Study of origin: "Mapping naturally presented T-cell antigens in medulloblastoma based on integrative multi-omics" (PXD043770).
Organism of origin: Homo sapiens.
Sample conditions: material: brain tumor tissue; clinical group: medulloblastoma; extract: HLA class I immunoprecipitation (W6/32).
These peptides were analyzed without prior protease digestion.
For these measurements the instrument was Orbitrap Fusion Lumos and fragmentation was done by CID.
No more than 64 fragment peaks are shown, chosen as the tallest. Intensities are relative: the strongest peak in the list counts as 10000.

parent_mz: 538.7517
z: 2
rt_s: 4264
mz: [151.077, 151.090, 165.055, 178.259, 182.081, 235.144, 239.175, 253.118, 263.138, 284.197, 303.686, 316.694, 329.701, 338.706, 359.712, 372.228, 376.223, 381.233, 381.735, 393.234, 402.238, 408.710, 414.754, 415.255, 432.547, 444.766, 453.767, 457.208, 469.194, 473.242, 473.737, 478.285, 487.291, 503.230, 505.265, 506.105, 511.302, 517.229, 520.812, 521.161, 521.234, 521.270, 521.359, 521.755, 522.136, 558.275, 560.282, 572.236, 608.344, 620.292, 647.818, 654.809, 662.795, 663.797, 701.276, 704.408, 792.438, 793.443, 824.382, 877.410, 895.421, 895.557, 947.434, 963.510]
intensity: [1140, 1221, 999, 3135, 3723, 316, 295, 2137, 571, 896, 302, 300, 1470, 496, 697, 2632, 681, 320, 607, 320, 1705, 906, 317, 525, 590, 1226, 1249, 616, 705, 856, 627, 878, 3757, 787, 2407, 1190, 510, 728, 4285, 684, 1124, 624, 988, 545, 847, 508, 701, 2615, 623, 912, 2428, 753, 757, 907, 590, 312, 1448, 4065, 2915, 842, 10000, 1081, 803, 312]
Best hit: VYLEDGFAY
Conf.: 99%
Modified residues: none; Molecular formula: C52H69N9O16; Monoisotopic mass: 1075.4862 Da; Intensity explained: 34%; Cleavages seen: 6 of 8; Source protein: DNA primase large subunit (PRIM2, P49643); Protein's organism: Homo sapiens
Peak annotations:
ion	m/z
y1	182.081
a2	235.144
y2	253.118
b2	263.138
b3	376.223
y4	457.208
b4	505.265
y5	572.236
b5	620.292
y6	701.276
b7	824.382
b8-H2O	877.410
b8	895.421